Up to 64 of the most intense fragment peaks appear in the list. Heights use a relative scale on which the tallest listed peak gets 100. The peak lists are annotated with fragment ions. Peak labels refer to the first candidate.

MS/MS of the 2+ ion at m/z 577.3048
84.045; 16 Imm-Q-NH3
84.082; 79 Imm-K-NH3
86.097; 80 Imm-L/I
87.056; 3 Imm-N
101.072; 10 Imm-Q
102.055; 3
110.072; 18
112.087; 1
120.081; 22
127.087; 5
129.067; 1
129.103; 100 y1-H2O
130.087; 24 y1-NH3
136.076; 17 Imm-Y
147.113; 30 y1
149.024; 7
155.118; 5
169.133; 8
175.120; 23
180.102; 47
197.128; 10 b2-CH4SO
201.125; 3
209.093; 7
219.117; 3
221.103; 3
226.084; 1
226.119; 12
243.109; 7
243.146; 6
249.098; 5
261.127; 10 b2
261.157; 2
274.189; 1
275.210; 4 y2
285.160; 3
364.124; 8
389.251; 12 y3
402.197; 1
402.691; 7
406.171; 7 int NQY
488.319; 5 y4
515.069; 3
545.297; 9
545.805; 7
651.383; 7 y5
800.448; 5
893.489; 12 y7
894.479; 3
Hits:
- LM[Oxidation]NQYVNKK (very strong, 99%)
PTMs: oxidation on M2 | Elemental formula: C50H84N14O15S | Calculated monoisotopic mass: 1152.5961 Da | Measured neutral mass: 1152.595 Da

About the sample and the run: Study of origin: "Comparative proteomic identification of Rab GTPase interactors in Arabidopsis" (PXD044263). The analysed material came from Arabidopsis thaliana. Recorded for this sample: strain: Col-0; material: roots; treatment: naphthyl acetic acid; dose: 5 µM; time: 3 days after treatment (17 days growth); medium: 0.3x Murashige and Skoog, 1% sucrose, liquid; extract: anti-GFP co-immunoprecipitation of crosslinked microsomes. Digestion of the proteins employed trypsin. The instrument used was Q Exactive.